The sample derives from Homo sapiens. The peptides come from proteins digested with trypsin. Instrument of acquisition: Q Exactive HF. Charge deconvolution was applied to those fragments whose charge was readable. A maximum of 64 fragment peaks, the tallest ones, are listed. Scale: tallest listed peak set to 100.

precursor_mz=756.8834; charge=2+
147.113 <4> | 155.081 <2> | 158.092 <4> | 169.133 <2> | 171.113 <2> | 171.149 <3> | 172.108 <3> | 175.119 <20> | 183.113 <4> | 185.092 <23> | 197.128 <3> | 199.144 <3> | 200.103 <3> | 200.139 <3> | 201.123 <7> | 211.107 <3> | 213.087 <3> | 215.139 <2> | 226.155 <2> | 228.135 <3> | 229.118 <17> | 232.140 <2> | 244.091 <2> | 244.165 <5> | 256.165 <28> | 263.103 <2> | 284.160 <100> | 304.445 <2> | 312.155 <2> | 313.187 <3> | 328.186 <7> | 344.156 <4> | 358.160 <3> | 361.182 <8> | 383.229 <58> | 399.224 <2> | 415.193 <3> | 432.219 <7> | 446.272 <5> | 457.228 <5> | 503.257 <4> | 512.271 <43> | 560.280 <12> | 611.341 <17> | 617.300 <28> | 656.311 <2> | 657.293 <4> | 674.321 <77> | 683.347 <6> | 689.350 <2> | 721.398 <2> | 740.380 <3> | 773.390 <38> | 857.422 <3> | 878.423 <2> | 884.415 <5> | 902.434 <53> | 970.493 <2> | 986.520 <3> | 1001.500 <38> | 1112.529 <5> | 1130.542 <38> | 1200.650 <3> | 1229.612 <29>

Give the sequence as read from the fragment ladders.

The precursor sits at m/z 756.8834 with charge 2+, so the neutral mass is 1511.752 Da.

y ions read from the C-terminal end; the starting point is water plus a proton (19.018):
y1 175.119: +156.101 = R
y(n) 361.182: +186.063 = a gap that may be W, or A + D, or E + G (this step gives no order)
y(n) 432.219: +71.037 = A
y(n) 503.257: +71.038 = A
y(n) 560.280: +57.023 = G
y(n) 617.300: +57.020 = G
y(n) 674.321: +57.021 = G
y(n) 773.390: +99.069 = V
y(n) 902.434: +129.044 = E
y(n) 1001.500: +99.066 = V
y(n) 1130.542: +129.042 = E
y(n) 1229.612: +99.070 = V
Last y ion to MH+: 283.15 = a gap that may be P + W (this step gives no order)

Series: b; read from: N-terminus; start: a proton (1.007):
b2 185.092: +184.085 = a gap that may be P + S (this step gives no order)
b3 284.160: +99.068 = V
b4 383.229: +99.069 = V
b5 512.271: +129.042 = E
b6 611.341: +99.070 = V
b7 740.380: +129.039 = E

Together the steps give [gap 184.085]VVEVEVGGGAA[gap 186.063]R, with each open stretch written as its mass.

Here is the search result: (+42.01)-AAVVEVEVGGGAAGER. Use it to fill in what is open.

(+42.01)-AA weighs 184.085, for the gap of 184.085.
GE weighs 186.064, for the gap of 186.063.
Whole peptide: calculated 1511.758 Da, measured 1511.752.

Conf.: almost certain, 99%
Ions assigned: {"158.09": "y1-NH3", "171.11": "internal AV", "171.15": "internal VV-CO", "175.12": "y1", "185.09": "b2", "199.14": "internal VV", "200.10": "internal GAA", "201.12": "internal VE-CO", "211.11": "internal VE-H2O", "229.12": "internal VE", "256.17": "a3", "284.16": "b3", "328.19": "internal VVE", "344.16": "y3-NH3", "358.16": "internal EVE", "361.18": "y3", "383.23": "b4", "399.22": "internal AVVE", "415.19": "y4-NH3", "432.22": "y4", "457.23": "internal VEVE", "503.26": "y5", "512.27": "b5", "560.28": "y6", "611.34": "b6", "617.30": "y7", "656.31": "y8-H2O", "657.29": "y8-NH3", "674.32": "y8", "740.38": "b7", "773.39": "y9", "884.42": "y10-H2O", "902.43": "y10", "1001.50": "y11", "1112.53": "y12-H2O", "1130.54": "y12", "1229.61": "y13"}